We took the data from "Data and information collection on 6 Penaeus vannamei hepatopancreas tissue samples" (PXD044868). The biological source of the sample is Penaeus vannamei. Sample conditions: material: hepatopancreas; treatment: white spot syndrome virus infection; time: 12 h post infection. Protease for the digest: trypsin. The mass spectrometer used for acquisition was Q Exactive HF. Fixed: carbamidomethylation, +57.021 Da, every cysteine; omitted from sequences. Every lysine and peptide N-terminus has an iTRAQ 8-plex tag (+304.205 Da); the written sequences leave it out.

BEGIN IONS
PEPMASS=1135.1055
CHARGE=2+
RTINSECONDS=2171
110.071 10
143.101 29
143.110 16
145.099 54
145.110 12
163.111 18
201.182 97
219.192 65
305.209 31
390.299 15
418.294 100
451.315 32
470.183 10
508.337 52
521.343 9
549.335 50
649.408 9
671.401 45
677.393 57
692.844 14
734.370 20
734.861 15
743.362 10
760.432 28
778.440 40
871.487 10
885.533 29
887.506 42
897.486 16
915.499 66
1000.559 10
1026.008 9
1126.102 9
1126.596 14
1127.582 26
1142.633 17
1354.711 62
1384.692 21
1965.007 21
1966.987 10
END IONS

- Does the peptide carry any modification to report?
  None.

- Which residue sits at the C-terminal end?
  Lysine, symbol K.

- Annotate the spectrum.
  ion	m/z
immonium H	110.07
whole tag	305.21
a1	390.30
b1	418.29
y1	451.32
int(PDAAD)	470.18
y2	508.34
a2	521.34
b2	549.34
y3	671.40
b3	677.39
b10(2+)	692.84
b11(2+)	743.36
b4-H2O	760.43
b4	778.44
y5	885.53
a5	887.51
b5-H2O	897.49
b5	915.50
y6	1000.56
precursor-H2O(2+)	1126.10
precursor-NH3(2+)	1126.60
b7	1127.58
y8	1142.63
y10	1354.71

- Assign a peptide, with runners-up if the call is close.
  1) LMQTHPDAADTIYGK: confident